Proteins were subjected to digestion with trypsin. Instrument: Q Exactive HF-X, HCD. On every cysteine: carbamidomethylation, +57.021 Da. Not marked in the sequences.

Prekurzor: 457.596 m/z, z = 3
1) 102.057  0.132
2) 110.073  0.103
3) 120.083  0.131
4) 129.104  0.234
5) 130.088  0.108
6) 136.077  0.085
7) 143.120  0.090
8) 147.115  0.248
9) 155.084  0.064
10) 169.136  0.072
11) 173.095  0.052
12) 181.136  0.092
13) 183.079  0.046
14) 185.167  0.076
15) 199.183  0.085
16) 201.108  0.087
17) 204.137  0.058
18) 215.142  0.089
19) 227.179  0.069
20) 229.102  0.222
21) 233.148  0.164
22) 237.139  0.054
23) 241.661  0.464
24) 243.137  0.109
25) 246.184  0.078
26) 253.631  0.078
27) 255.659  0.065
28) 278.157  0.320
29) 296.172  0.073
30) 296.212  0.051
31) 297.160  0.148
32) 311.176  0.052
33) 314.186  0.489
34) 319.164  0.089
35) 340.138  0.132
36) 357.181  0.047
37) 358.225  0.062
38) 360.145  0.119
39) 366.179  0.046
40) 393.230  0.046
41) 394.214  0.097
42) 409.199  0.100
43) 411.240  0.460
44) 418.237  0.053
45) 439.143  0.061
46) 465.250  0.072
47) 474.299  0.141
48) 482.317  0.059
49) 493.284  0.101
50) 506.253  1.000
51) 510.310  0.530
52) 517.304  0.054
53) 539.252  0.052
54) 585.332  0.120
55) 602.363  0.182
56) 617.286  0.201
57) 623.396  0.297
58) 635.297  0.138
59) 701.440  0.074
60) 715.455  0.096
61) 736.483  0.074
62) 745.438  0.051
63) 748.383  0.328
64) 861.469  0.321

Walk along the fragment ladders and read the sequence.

The uncharged mass of the precursor at m/z 457.596 (3+) is 1369.766 Da.

For the y series, read from the C-terminus and start from water plus a proton (19.018):
y1 147.115: +128.097 = K
y2 278.157: +131.042 = M
y3 409.199: +131.042 = M
y4 506.253: +97.054 = P
y5 635.297: +129.044 = E
y6 748.383: +113.086 = L/I
y7 861.469: +113.086 = L/I
The whole peptide (MH+) lies 509.30 above the last y ion, matching residues not identified by this step

b series, read from the N-terminus, beginning at a proton (1.007):
b(n) 314.186: +313.179 = residues not identified by this step
b(n) 411.240: +97.054 = P
b(n) 510.310: +99.070 = V
b(n) 623.396: +113.086 = L/I
b(n) 736.483: +113.087 = L/I

So far the sequence reads [313.179]PVLLEPMMK, with masses in place of the unread parts. L stands for leucine or isoleucine, which have the same mass.

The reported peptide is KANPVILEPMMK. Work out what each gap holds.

313.179 Da is KAN, whose residues add up to 313.175.
Total: 1369.746 Da calculated, 1369.766 Da from the precursor.

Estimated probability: 0.99
Fragment ions: 506.253 (y4), 510.310 (b5), 314.186 (b3), 411.240 (b4), 748.383 (y6), 861.469 (y7), 278.157 (y2), 623.396 (b6), 147.115 (y1), 129.104 (y1-H2O), 229.102 (internal PM), 617.286 (y5-H2O), 297.160 (b3-NH3), 635.297 (y5), 102.057 (imm E), 360.145 (internal PMM), 243.137 (internal LE), 130.088 (y1-NH3), 493.284 (b5-NH3), 409.199 (y3), 394.214 (b4-NH3), 215.142 (internal LE-CO), 201.108 (internal PM-CO), 199.183 (internal IL-CO), 253.631 (y4²⁺), 736.483 (b7), 296.172 (b3-H2O), 227.179 (internal IL), 255.659 (b5²⁺), 482.317 (a5), 311.176 (internal NPV), 366.179 (y6-NH3²⁺), 393.230 (b4-H2O)